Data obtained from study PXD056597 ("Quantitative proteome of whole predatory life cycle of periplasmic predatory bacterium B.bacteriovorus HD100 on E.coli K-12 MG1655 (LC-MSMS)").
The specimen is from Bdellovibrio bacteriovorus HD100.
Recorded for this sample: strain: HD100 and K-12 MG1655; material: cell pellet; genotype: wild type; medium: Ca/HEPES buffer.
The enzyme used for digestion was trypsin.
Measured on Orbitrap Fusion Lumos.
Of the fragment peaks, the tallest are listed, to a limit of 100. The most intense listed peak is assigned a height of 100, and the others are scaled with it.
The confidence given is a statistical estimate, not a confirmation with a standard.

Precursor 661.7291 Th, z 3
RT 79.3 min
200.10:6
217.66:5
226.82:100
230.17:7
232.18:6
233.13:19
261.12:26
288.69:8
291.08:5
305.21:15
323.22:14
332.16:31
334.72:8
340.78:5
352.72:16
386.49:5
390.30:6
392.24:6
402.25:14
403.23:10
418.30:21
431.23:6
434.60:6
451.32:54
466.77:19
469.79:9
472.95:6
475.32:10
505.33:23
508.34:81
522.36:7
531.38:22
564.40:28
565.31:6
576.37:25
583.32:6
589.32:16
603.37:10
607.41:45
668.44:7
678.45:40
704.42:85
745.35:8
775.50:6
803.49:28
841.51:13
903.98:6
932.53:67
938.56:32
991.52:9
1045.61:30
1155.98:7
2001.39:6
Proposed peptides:
1) (+304.21)-SLAQVELPYAVGK(+304.21) [99%]
PTMs: a TMTpro tag on the N-terminus and a TMTpro tag on K13
Molecular formula: C79[13C]14H153N17[15N]4O25
Calculated monoisotopic mass: 1982.1698 Da
Error: -2.2 ppm
Matched intensity: 61%
Cleavages seen: 12 of 12
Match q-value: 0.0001
Source protein: tRNA pseudouridine synthase C (Bd1383, Q6MN77)
Protein positions: 129-141
Organism: Bdellovibrio bacteriovorus
What each peak is: 451.32 y1 | 508.34 y2 | 607.41 y3 | 678.45 y4 | 841.51 y5 | 938.56 y6 | 469.79 y6++ | 392.24 b1 | 505.33 b2 | 576.37 b3 | 704.42 b4 | 803.49 b5 | 932.53 b6 | 1045.61 b7 | 775.50 a5 | 200.10 internal AQ | 233.13 internal PY-CO | 261.12 internal PY | 332.16 internal PYA | 431.23 internal PYAV | 305.21 intact tag